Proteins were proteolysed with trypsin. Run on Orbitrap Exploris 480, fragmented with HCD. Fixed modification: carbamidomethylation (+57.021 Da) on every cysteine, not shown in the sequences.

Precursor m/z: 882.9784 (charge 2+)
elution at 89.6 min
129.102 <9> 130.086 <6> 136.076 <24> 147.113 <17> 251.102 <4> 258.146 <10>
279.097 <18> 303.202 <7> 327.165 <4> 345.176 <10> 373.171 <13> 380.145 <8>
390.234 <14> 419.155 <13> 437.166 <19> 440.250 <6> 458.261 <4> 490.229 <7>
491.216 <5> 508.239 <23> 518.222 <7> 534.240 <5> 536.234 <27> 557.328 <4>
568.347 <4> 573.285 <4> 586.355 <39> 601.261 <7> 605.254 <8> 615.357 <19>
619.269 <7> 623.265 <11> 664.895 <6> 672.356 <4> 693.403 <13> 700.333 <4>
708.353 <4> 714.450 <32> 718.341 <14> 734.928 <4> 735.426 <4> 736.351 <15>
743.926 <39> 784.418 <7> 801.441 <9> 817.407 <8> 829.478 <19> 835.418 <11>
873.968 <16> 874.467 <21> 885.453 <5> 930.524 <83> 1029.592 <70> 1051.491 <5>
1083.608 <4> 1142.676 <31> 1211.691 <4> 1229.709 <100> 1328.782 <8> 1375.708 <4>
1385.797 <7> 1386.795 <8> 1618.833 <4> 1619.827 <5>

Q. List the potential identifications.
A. YDTGVSLVTDKPVSGVK [99%]

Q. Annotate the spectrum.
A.
  129.102 y_1-H2O
  130.086 y_1-NH3
  136.076 Imm-Y
  147.113 y_1
  251.102 a_2
  258.146 int. TGV
  279.097 b_2
  303.202 y_3
  327.165 int. TDK-H2O
  345.176 int. TDK
  373.171 int. DTGV
  380.145 b_3
  390.234 y_4
  419.155 b_4-H2O
  437.166 b_4
  440.250 int. DKPV
  508.239 a_5
  518.222 b_5-H2O
  536.234 b_5
  568.347 y_6-H2O
  586.355 y_6
  605.254 b_6-H2O
  615.357 y_12++
  623.265 b_6
  664.895 y_13++
  693.403 y_14++
  708.353 a_7
  714.450 y_7
  718.341 b_7-H2O
  734.928 y_15-H2O++
  735.426 y_15-H2O++ 13C
  736.351 b_7
  743.926 y_15++
  801.441 y_16++
  817.407 b_8-H2O
  829.478 y_8
  835.418 b_8
  873.968 precursor-H2O++
  874.467 precursor-H2O++ 13C
  930.524 y_9
  1029.592 y_10
  1051.491 b_10
  1142.676 y_11
  1211.691 y_12-H2O
  1229.709 y_12
  1328.782 y_13
  1375.708 b_13
  1385.797 y_14
  1386.795 y_14 13C
  1618.833 b_16
  1619.827 b_16 13C